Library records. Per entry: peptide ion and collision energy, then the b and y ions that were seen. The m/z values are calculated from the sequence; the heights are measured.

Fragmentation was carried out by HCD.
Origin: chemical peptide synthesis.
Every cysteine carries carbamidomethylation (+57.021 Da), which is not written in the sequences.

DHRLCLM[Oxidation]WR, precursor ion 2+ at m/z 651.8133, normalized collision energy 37
175.119 575 y1
253.093 299 b2
341.658 48 b5 2+
361.198 204 y2
398.200 50 b6 2+
409.194 85 b3
471.718 75 b7 2+
522.278 81 b4
594.300 999 y8 2+
682.309 66 b5
781.348 54 y5
795.393 65 b6
894.432 84 y6
942.428 36 b7

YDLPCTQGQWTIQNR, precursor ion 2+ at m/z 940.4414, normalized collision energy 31
175.119 210 y1
279.098 385 b2
289.162 163 y2
417.220 377 y3
530.305 222 y4
631.352 414 y5
744.854 999 y12 2+
801.396 223 y13 2+
817.432 440 y6
945.490 348 y7
1002.512 821 y8
1130.570 483 y9
1231.618 833 y10
1391.648 358 y11
1488.701 729 y12

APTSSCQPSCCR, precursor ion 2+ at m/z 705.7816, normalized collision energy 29
169.097 136 b2
175.119 57 y1
270.145 193 b3
621.737 86 y10 2+
670.263 639 y11 2+
679.265 999 y5
732.298 226 b7
807.324 204 y6
967.354 290 y7
1054.386 278 y8
1141.418 335 y9
1242.466 272 y10